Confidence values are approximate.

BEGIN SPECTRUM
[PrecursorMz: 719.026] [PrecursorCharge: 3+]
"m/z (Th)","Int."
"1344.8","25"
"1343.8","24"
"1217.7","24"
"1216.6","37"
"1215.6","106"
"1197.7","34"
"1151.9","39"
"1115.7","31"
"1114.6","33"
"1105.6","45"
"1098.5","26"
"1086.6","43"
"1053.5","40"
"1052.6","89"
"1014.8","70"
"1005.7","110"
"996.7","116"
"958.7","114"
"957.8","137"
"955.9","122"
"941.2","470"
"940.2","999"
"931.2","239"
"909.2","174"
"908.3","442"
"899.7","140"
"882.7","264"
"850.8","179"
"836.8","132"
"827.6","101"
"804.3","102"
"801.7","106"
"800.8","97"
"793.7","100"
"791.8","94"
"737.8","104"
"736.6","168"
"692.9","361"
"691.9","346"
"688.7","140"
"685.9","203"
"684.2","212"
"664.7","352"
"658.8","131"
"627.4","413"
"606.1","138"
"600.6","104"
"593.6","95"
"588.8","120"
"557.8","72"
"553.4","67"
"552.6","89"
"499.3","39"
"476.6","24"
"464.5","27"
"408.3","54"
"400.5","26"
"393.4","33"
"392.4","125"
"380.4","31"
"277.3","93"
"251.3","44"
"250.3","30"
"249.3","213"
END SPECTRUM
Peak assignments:
| m/z | ion |
|---|---|
| 464.5 | y4+ |
| 793.7 | y7+ |
| 1052.6 | y10+ |
| 1215.6 | y11+ |
| 1343.8 | y12+ |
| 736.6 | y13++ |
| 800.8 | y14++ |
| 882.7 | y15++ |
| 588.8 | y15+++ |
| 940.2 | y16++ |
| 627.4 | y16+++ |
| 996.7 | y17++ |
| 277.3 | b2+ |
| 392.4 | b3+ |
| 684.2 | b5+ |
| 552.6 | b8++ |
| 955.9 | b16++ |
| 1197.7 | y11-H2O+ |
| 931.2 | y16-H2O++ |
| 1086.6 | b8-NH3+ |
| 1344.8 | b11-H2O+ |
| 249.3 | a2+ |
| 664.7 | y17+++ or y6+ |
| 393.4 | b3+ isotope |
| 1053.5 | y10+ isotope |
| 1216.6 | y11+ isotope |
Candidate: YLDYEKKYGTTETVM[Oxidation]AVK
Reliability: high, 99%
Alternatives: -
Elemental formula: C97H151N21O32S
Monoisotopic mass: 2154.0555 Da
Intensity explained: 48%
Backbone bonds with an ion: 11 of 17
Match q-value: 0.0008
Species: Gallus gallus
Precursor neutral mass: 2154.056 Da

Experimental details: Derived from Gallus gallus. The proteins underwent trypsin digestion. Instrument for these spectra: LTQ Orbitrap Velos. Low-resolution MS/MS; allow 0.5 m/z on fragment masses.